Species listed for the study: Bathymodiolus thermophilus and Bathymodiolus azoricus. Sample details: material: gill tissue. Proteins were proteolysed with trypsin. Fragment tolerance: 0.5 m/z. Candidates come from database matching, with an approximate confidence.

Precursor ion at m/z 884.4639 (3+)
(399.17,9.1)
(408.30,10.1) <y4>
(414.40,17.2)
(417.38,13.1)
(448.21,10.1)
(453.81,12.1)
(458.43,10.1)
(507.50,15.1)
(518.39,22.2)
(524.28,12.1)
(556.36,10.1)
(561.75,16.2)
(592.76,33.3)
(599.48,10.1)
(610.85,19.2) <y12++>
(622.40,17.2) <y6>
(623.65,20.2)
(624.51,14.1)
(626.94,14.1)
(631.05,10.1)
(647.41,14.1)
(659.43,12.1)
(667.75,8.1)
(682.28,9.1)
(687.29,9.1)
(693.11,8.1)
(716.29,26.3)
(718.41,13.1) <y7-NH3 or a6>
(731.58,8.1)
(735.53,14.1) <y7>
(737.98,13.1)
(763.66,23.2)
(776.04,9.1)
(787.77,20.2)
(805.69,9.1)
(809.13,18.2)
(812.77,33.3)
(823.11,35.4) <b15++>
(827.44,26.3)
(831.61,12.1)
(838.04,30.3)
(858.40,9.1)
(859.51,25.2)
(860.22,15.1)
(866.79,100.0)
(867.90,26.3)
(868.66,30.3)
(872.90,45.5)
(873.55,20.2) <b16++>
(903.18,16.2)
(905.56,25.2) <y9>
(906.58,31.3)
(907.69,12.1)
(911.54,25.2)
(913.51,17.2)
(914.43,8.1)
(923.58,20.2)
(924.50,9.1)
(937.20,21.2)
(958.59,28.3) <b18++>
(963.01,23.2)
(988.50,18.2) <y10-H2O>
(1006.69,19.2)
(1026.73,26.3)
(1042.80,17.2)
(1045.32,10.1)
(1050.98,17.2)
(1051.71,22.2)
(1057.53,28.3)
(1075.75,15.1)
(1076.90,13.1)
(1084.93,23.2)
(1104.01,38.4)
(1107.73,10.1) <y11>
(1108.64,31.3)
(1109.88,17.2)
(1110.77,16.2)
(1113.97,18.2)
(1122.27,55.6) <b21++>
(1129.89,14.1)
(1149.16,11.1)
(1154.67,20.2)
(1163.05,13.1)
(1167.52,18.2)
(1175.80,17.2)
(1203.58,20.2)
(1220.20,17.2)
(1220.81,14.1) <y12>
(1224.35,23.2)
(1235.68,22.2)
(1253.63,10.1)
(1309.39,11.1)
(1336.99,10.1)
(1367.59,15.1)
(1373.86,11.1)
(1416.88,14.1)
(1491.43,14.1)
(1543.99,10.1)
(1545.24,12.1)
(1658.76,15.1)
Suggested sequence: IEIFKDGIQVGDDITTGIIVDSSSK picked at isotope +1, 0.90
Modified residues: none
Molecular formula: C116H192N28O42
Bond coverage: 7 of 24
Measured neutral mass: 2650.370 Da (M+1 peak)